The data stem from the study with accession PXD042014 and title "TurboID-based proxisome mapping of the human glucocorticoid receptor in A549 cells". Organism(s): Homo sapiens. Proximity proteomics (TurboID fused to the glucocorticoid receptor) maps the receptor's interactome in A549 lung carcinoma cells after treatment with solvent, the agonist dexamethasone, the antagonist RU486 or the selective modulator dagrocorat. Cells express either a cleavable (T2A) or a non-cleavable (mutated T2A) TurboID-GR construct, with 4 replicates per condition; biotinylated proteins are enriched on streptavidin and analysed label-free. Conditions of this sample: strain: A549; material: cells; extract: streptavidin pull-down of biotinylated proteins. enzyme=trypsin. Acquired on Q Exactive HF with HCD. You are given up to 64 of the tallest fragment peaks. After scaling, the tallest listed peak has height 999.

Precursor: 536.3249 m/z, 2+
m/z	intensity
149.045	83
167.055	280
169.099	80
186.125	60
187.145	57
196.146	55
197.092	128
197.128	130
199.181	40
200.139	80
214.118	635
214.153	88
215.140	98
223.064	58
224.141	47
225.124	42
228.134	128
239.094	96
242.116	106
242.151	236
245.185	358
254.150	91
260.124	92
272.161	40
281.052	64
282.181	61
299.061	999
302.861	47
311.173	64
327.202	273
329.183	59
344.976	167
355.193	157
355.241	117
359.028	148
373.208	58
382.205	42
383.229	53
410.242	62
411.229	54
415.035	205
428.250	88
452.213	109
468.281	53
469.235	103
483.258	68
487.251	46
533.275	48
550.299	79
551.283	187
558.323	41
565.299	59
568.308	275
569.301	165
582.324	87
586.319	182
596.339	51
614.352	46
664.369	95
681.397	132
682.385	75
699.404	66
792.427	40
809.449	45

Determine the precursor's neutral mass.
Neutral mass: 1070.635 Da; formula: (m/z − 1.00728) × 2.

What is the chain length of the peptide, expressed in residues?
Its length is 10 residues.

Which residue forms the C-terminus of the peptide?
That is leucine or isoleucine (L/I).

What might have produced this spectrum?
  VNLTGTIQLL 99%

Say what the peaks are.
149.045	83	none
167.055	280	none
169.099	80	none
186.125	60	a2
187.145	57	none
196.146	55	none
197.092	128	b2-NH3
197.128	130	none
199.181	40	none
200.139	80	none
214.118	635	b2
214.153	88	none
215.140	98	none
223.064	58	none
224.141	47	none
225.124	42	none
228.134	128	none
239.094	96	none
242.116	106	internal TGT-H2O
242.151	236	none
245.185	358	y2
254.150	91	internal LTG-H2O
260.124	92	internal TGT
272.161	40	internal LTG
281.052	64	none
282.181	61	none
299.061	999	none
302.861	47	none
311.173	64	internal NLT-H2O
327.202	273	b3
329.183	59	internal NLT
344.976	167	none
355.193	157	none
355.241	117	none
359.028	148	none
373.208	58	internal LTGT
382.205	42	none
383.229	53	none
410.242	62	b4-H2O
411.229	54	none
415.035	205	none
428.250	88	b4
452.213	109	none
468.281	53	none
469.235	103	none
483.258	68	none
487.251	46	none
533.275	48	none
550.299	79	none
551.283	187	none
558.323	41	a6
565.299	59	none
568.308	275	b6-H2O
569.301	165	none
582.324	87	none
586.319	182	b6
596.339	51	none
614.352	46	none
664.369	95	none
681.397	132	b7-H2O
682.385	75	none
699.404	66	b7
792.427	40	none
809.449	45	b8-H2O

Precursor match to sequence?
theoretical_mz=536.3241; error=+1.6 ppm.

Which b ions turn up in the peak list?
b2, b3, b4, b6 and b7.